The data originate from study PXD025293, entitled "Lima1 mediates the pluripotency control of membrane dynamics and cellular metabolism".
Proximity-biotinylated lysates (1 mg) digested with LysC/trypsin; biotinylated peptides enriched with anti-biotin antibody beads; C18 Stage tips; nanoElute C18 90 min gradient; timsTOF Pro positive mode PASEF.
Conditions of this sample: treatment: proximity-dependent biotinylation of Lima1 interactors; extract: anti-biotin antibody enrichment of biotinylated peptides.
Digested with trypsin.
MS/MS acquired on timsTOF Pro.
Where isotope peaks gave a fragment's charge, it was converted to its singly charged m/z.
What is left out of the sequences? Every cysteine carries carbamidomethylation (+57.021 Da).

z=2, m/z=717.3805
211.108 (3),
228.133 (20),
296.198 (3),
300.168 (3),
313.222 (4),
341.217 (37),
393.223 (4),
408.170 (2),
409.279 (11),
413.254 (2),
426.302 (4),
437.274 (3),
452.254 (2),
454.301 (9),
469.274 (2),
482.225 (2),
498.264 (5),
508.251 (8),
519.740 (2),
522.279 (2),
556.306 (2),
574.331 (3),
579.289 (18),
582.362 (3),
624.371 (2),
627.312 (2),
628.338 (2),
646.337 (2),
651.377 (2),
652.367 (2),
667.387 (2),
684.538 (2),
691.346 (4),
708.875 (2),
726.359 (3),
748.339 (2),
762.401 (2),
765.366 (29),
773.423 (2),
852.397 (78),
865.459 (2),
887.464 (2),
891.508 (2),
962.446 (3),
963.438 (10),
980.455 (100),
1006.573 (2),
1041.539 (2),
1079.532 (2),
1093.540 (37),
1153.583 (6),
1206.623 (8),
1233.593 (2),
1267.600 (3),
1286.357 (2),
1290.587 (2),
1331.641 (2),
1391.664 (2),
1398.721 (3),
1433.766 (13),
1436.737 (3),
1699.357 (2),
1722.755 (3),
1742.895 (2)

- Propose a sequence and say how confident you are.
  LNLIQSWADAFR - 0.99

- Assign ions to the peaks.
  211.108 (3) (b2-NH3+),
228.133 (20) (b2+),
296.198 (3) (?),
300.168 (3) (?),
313.222 (4) (a3+),
341.217 (37) (b3+),
393.223 (4) (y3+),
408.170 (2) (?),
409.279 (11) (?),
413.254 (2) (?),
426.302 (4) (?),
437.274 (3) (b4-NH3+),
452.254 (2) (?),
454.301 (9) (b4+),
469.274 (2) (NLIQ internal),
482.225 (2) (?),
498.264 (5) (?),
508.251 (8) (y4+),
519.740 (2) (?),
522.279 (2) (?),
556.306 (2) (?),
574.331 (3) (?),
579.289 (18) (y5+),
582.362 (3) (b5+),
624.371 (2) (?),
627.312 (2) (?),
628.338 (2) (?),
646.337 (2) (?),
651.377 (2) (b6-H2O+),
652.367 (2) (b6-NH3+),
667.387 (2) (?),
684.538 (2) (?),
691.346 (4) (?),
708.875 (2) (?),
726.359 (3) (?),
748.339 (2) (y6-NH3+),
762.401 (2) (?),
765.366 (29) (y6+),
773.423 (2) (?),
852.397 (78) (y7+),
865.459 (2) (?),
887.464 (2) (?),
891.508 (2) (?),
962.446 (3) (y8-H2O+),
963.438 (10) (y8-NH3+),
980.455 (100) (y8+),
1006.573 (2) (?),
1041.539 (2) (b9+),
1079.532 (2) (?),
1093.540 (37) (y9+),
1153.583 (6) (?),
1206.623 (8) (y10+),
1233.593 (2) (?),
1267.600 (3) (?),
1286.357 (2) (?),
1290.587 (2) (?),
1331.641 (2) (?),
1391.664 (2) (?),
1398.721 (3) (?),
1433.766 (13) (?),
1436.737 (3) (?),
1699.357 (2) (?),
1722.755 (3) (?),
1742.895 (2) (?)

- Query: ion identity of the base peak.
  The peak at m/z 980.455 is assigned to y8+, which represents the last 8 residues (QSWADAFR), charge 1+.

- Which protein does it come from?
  Target of Myb1 membrane trafficking protein (Tom1, O88746), residues 118 to 129.